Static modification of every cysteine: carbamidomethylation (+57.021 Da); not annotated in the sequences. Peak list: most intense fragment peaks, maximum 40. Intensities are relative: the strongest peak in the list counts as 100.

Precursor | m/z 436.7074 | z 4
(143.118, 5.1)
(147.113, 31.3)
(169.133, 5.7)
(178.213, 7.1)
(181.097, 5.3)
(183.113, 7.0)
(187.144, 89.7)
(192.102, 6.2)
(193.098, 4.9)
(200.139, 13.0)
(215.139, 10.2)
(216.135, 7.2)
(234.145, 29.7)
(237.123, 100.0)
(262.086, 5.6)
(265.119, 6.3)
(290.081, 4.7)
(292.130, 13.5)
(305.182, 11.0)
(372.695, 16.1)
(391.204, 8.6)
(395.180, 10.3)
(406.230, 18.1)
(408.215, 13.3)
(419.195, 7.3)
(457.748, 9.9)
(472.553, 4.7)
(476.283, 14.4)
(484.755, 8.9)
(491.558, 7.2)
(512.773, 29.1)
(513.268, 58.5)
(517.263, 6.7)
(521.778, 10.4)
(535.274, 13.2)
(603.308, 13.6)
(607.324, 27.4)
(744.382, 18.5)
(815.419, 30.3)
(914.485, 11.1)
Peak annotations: 147.113 (y1 +K), 215.139 (b2 +LT), 187.144 (a2)
Top hit: LTCERCSRNFCIK
Reliability: weak, 60%
Close rivals: none of these (weak, 40%)
Neutral mass: 1742.800 Da

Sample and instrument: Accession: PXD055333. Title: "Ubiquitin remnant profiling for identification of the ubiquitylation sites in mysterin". The sample was prepared from Homo sapiens. Experimental condition: strain: HEK293T; material: cells; genotype: mysterin RZ finger mutant (H4509A) overexpression; extract: K-ε-GG ubiquitin remnant peptide enrichment. Proteins were digested with trypsin. MS instrument: Orbitrap Fusion Lumos | fragmentation: HCD.